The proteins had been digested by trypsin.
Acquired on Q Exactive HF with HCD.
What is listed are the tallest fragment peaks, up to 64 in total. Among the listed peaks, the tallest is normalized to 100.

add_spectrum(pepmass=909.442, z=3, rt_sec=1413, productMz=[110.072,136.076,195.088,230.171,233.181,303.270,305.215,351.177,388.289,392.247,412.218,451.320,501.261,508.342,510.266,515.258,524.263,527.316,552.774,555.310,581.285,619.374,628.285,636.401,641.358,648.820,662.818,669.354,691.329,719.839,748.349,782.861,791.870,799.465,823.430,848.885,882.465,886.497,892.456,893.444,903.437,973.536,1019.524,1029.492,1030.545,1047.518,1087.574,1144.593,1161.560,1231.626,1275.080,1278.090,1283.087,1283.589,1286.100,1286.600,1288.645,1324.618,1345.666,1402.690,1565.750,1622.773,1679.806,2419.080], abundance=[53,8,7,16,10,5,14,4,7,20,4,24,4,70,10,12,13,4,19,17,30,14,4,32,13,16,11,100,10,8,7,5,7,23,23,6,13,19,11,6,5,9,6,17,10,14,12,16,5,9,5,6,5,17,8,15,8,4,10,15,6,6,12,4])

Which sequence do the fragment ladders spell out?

The precursor m/z of 909.442 at charge 3+ translates to a neutral mass of 2725.304 Da.

Starting from water plus a proton (19.018), the y series reads from the C-terminus:
y1 451.320: +432.302 = K(+304.21)
y2 508.342: +57.022 = G
y3 636.401: +128.059 = Q
y4 799.465: +163.064 = Y
y5 886.497: +87.032 = S
y6 973.536: +87.039 = S
y7 1030.545: +57.009 = G
y8 1087.574: +57.029 = G
y9 1144.593: +57.019 = G
y10 1231.626: +87.033 = S
y11 1288.645: +57.019 = G
y12 1345.666: +57.021 = G
y13 1402.690: +57.024 = G
y14 1565.750: +163.060 = Y
y15 1622.773: +57.023 = G
y16 1679.806: +57.033 = G
Difference between MH+ and the last y ion: 1046.51 = a gap that this step does not resolve

b-ion ladder, read starting at the N-terminus, from a single proton (1.007):
b1 392.247: +391.240 = S with the terminal +304.21
b2 555.310: +163.063 = Y
b3 669.354: +114.044 = N
b5 823.430: +154.076 = perhaps G + P (order unknown)
b7 1047.518: +224.088 = perhaps H + S (order unknown)
b(n) 1161.560: +114.042 = a gap consistent with N, or G + G
b(n) 1324.618: +163.058 = Y

That gives (+304.21)-SYN<154.076><224.088>GGYGGGSGGGSSYQGK(+304.21); these steps do not settle the rest.

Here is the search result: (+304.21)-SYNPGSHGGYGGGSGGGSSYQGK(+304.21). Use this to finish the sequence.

PG accounts for the 154.076 gap (calc. 154.074).
SH accounts for the 224.088 gap (calc. 224.091).
Calculated mass 2725.298 Da; observed 2725.304 Da.

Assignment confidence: secure
Fragment matches: 110.072 [imm. H], 136.076 [imm. Y], 195.088 [internal HG], 305.215 [tag ion], 392.247 [b(1)+], 451.320 [y(1)+], 508.342 [y(2)+], 515.258 [b(7)-H2O++], 524.263 [b(7)++], 527.316 [a(2)+], 552.774 [b(8)++], 555.310 [b(2)+], 581.285 [b(9)++], 619.374 [y(3)-NH3+], 636.401 [y(3)+], 641.358 [a(3)+], 662.818 [b(10)++], 669.354 [b(3)+], 691.329 [b(11)++], 719.839 [b(12)++], 748.349 [b(13)++], 782.861 [b(14)-H2O++], 791.870 [b(14)++], 799.465 [y(4)+], 823.430 [b(5)+], 848.885 [b(16)++], 886.497 [y(5)+], 892.456 [b(6)-H2O+], 903.437 [p-H2O+++], 973.536 [y(6)+], 1019.524 [a(7)+], 1029.492 [y(20)++], 1030.545 [y(7)+], 1047.518 [b(7)+], 1087.574 [y(8)+], 1144.593 [y(9)+], 1161.560 [b(9)+], 1231.626 [y(10)+], 1288.645 [y(11)+], 1324.618 [b(10)+], 1345.666 [y(12)+], 1402.690 [y(13)+], 1565.750 [y(14)+], 1622.773 [y(15)+], 1679.806 [y(16)+]